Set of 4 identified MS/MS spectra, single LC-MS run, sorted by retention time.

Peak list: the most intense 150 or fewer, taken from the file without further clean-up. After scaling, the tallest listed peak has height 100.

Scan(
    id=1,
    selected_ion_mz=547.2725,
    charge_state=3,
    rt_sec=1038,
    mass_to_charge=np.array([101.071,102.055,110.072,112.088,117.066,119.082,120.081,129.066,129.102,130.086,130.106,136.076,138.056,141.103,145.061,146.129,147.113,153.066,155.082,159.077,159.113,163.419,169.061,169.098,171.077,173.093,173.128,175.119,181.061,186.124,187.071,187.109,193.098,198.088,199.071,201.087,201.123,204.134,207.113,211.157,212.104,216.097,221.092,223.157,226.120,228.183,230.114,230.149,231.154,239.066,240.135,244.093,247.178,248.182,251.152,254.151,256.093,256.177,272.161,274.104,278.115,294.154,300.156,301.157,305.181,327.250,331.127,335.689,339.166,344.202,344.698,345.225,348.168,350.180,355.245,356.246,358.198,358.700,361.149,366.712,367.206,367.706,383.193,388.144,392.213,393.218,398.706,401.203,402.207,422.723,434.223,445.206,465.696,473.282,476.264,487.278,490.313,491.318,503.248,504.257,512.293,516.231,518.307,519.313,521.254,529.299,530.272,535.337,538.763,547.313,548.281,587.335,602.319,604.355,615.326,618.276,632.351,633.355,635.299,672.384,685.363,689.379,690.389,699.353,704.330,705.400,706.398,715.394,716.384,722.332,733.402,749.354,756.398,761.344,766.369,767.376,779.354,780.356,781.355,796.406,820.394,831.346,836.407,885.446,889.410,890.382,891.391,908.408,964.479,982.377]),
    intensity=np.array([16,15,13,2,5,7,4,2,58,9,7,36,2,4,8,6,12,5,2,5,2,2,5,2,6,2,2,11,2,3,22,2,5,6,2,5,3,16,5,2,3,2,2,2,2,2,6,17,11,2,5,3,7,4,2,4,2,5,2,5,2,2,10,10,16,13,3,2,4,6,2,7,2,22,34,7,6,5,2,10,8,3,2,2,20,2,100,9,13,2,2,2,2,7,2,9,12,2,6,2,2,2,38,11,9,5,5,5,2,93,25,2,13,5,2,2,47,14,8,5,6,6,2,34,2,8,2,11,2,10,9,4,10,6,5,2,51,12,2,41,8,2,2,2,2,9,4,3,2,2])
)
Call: RVVYNTQGSNESTGK
Conf.: firm, 99%
Other possibilities: nothing close
PTMs: none
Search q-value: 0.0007
Fragment assignments:
  129.102 y1-H2O
  779.354 y8
  632.351 b5
  518.307 b4
  136.076 immonium Y
  355.245 b3
  392.213 y4
  204.134 y2
  101.071 immonium Q
  305.181 y3
  102.055 immonium E
  633.355 b5 iso1
  327.250 a3
  490.313 a4
  147.113 y1
  780.356 y8 iso1
  715.394 b6-H2O
  519.313 b4 iso1
  722.332 y7
  890.382 y9-NH3
  130.086 y1-NH3
  733.402 b6
  521.254 y5
  635.299 y6
  367.206 b6^2
  705.400 a6
  356.246 b3 iso1
  130.106 y1-H2O iso1
  358.198 b6-H2O^2
  503.248 y5-H2O
  761.344 y8-H2O
  604.355 a5
  256.177 b2
  358.700 b6-H2O^2 iso1
  891.391 y9-NH3 iso1
  120.081 b2-NH3^2
  331.127 SNE internal
  186.124 y2-H2O
  367.706 b6^2 iso1
  706.398 a6 iso1
  615.326 b5-NH3
  112.088 immonium R-NH3
  445.206 y9-H2O^2
  422.723 b7-NH3^2
  491.318 a4 iso1
  187.109 y2-NH3
  388.144 GSNE internal
  618.276 y6-NH3
  393.218 y4 iso1
  781.355 y8 iso2
  228.183 a2

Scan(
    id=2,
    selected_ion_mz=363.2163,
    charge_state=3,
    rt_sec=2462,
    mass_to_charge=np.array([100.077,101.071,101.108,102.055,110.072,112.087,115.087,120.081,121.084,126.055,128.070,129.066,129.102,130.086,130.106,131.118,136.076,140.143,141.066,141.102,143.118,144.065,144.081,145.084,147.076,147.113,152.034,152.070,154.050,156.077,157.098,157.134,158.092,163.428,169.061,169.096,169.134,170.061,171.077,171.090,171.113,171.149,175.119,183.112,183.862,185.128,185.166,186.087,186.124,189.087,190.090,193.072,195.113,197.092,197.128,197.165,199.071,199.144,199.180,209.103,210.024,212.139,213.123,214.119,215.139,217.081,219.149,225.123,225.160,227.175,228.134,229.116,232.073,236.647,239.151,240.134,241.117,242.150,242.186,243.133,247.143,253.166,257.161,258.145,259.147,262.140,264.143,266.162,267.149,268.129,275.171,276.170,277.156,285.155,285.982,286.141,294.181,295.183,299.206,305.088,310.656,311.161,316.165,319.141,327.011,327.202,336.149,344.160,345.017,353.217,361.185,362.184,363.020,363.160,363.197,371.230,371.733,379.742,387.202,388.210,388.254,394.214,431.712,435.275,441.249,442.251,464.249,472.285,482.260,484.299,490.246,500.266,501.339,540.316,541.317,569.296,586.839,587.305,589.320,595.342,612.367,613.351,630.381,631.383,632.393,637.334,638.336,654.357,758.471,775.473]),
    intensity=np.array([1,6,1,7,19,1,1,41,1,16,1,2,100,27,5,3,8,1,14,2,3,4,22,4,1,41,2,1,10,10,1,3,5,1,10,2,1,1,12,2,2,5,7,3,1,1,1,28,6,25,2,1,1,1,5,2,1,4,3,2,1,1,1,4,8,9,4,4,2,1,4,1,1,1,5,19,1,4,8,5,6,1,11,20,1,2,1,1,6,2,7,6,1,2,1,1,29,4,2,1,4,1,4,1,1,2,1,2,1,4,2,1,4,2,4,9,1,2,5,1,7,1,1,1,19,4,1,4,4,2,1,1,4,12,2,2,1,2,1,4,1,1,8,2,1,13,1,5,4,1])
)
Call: SELKELIQK
Conf.: firm, 99%
Other possibilities: nothing close
PTMs: none
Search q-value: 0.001
Fragment assignments:
  129.102 y1-H2O
  147.113 y1
  130.086 y1-NH3
  189.087 a2
  258.145 y2-NH3
  257.161 y2-H2O
  371.230 y3-NH3
  217.081 b2
  630.381 y5
  102.055 immonium E
  275.171 y2
  388.254 y3
  101.071 immonium Q
  130.106 y1-H2O iso1
  758.471 y6
  501.339 y4
  631.383 y5 iso1
  190.090 a2 iso1
  379.742 y6^2
  569.296 b5-H2O
  587.305 b5
  613.351 y5-NH3
  612.367 y5-H2O
  199.071 b2-H2O
  259.147 y2-NH3 iso1
  101.108 immonium K

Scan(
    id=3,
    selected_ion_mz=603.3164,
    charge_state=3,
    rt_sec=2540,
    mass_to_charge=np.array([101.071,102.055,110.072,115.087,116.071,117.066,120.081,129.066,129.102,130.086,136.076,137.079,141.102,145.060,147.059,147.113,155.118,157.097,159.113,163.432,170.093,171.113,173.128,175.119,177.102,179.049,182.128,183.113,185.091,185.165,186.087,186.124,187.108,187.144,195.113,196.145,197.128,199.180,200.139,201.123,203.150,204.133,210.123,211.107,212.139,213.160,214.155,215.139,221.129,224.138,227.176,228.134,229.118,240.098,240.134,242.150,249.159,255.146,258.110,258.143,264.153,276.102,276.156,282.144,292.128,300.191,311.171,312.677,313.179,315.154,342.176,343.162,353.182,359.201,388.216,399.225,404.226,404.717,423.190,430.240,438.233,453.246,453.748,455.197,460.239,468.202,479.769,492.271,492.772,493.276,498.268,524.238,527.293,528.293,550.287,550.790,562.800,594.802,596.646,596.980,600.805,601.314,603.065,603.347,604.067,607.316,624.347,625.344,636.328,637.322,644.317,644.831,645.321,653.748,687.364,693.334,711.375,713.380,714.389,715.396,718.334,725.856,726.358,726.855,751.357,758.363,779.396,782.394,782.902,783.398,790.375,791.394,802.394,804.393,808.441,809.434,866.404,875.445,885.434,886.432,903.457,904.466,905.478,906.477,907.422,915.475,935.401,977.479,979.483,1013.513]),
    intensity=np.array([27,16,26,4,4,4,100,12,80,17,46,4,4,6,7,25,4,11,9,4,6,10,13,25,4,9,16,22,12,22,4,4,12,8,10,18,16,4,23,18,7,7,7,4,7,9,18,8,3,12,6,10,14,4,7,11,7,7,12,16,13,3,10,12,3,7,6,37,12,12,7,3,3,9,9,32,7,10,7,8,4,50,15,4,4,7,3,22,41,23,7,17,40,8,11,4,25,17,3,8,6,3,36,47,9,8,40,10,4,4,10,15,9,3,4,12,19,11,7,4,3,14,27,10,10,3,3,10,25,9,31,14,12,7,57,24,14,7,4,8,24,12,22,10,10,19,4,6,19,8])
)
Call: KFQEQELPPSPPSAPR
Conf.: firm, 98%
Other possibilities: nothing close
PTMs: none
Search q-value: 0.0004
Fragment assignments:
  120.081 immonium F
  808.441 y8
  453.246 y9^2
  624.347 y6
  527.293 y5
  312.677 y6^2
  790.375 b6
  101.071 immonium Q
  175.119 y1
  903.457 b7
  905.478 y9
  711.375 y7
  102.055 immonium E
  453.748 y9^2 iso1
  791.394 y8-NH3
  264.153 y5^2
  313.179 y6^2 iso1
  282.144 PPS internal
  904.466 parent^2
  404.717 y8^2
  906.477 y9 iso1
  528.293 y5 iso1
  430.240 y4
  607.316 y6-NH3
  886.432 b7-NH3
  255.146 y2-NH3
  404.226 b3
  885.434 b7-H2O
  758.363 y14-NH3^2
  353.182 PPSA internal

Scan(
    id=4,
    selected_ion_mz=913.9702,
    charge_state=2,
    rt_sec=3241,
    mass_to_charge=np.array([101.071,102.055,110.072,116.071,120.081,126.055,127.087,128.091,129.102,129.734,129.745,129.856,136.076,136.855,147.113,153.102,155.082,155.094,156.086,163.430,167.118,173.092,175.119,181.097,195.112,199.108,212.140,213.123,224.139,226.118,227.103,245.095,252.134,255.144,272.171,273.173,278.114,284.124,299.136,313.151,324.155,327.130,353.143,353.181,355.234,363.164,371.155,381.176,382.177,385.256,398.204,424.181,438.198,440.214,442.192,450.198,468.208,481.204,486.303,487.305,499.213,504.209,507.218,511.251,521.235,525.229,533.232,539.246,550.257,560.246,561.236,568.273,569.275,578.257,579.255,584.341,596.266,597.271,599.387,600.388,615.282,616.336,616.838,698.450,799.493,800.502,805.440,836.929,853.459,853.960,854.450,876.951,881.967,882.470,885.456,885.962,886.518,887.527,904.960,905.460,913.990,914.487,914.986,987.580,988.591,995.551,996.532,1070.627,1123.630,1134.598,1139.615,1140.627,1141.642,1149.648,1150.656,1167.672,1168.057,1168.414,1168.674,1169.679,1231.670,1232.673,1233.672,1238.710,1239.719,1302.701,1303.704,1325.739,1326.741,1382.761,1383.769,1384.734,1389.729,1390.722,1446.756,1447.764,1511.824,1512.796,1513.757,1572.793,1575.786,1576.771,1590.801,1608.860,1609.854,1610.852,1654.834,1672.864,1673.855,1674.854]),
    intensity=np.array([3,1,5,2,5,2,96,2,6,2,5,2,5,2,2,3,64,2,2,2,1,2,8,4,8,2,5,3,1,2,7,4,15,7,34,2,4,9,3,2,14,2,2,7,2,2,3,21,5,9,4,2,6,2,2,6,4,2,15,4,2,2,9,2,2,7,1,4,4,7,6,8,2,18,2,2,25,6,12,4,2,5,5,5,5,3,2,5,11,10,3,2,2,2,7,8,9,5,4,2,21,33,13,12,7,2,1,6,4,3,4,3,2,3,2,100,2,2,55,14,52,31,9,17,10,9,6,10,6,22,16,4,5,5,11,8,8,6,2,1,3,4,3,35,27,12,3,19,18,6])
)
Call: GPPEGSAPM(ox)TSTVITIPR
Conf.: firm, 99%
Other possibilities: nothing close
PTMs: oxidation on M9
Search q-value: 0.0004
Fragment assignments:
  1167.672 y11-CH4SO
  127.087 a2
  155.082 b2
  1168.674 y11-CH4SO iso1
  1231.670 y11
  1608.860 y16-CH4SO
  272.171 y2
  1232.673 y11 iso1
  1609.854 y16-CH4SO iso1
  596.266 b7
  1382.761 y14-CH4SO
  381.176 b4
  1672.864 y16
  578.257 b7-H2O
  1673.855 y16 iso1
  1238.710 y12-CH4SO
  1383.769 y14-CH4SO iso1
  252.134 b3
  486.303 y4
  324.155 PPE internal
  1169.679 y11-CH4SO iso2
  599.387 y5
  1610.852 y16-CH4SO iso2
  987.580 y9
  1446.756 y14
  853.459 y17-CH4SO^2
  1239.719 y12-CH4SO iso1
  853.960 y17-CH4SO^2 iso1
  1325.739 y13-CH4SO
  507.218 b6-H2O
  886.518 y8
  284.124 PEG internal
  1233.672 y11 iso2
  1302.701 y12
  385.256 y3
  175.119 y1
  885.962 y17^2 iso1
  568.273 a7
  1447.764 y14 iso1
  195.112 PP internal
  227.103 PE internal
  988.591 y9 iso1
  885.456 y17^2
  353.181 a4
  525.229 b6
  255.144 y2-NH3
  597.271 b7 iso1
  1303.704 y12 iso1
  1674.854 y16 iso2
  1326.741 y13-CH4SO iso1
  438.198 b5
  616.336 y11^2
  887.527 y8 iso1
  799.493 y7
  616.838 y11^2 iso1
  698.450 y6
  836.929 y16^2
  1390.722 y13 iso1
  382.177 b4 iso1
  1389.729 y13
  487.305 y4 iso1
  468.208 PPEGS internal
  539.246 PPEGSA internal
  245.095 PM(ox) internal
  600.388 y5 iso1
  904.960 parent-H2O^2
  371.155 PEGS internal
  1134.598 y10
  800.502 y7 iso1
  1654.834 y16-H2O
  1575.786 y15
  881.967 parent-CH4SO^2
  273.173 y2 iso1
  363.164 b4-H2O
  442.192 PEGSA internal
  579.255 b7-H2O iso1
  199.108 PE-CO internal
  128.091 a2 iso1
  156.086 b2 iso1
  584.341 y11-CH4SO^2
  313.151 GSAP internal
  569.275 a7 iso1
  905.460 parent-H2O^2 iso1
  876.951 y17-NH3^2
  882.470 parent-CH4SO^2 iso1
  224.139 a3
  167.118 PP-CO internal
  102.055 immonium E

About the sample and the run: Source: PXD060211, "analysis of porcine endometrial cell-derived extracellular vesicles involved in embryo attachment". Organism: Sus scrofa domesticus. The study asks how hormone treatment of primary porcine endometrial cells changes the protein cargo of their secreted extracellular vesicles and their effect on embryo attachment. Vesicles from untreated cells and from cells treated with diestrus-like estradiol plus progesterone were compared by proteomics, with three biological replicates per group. Sample conditions: strain: primary endometrial cells; material: extracellular vesicles from cell culture medium; medium: DMEM without fetal bovine serum. Proteolysis was carried out with trypsin. The spectra were recorded on Q Exactive.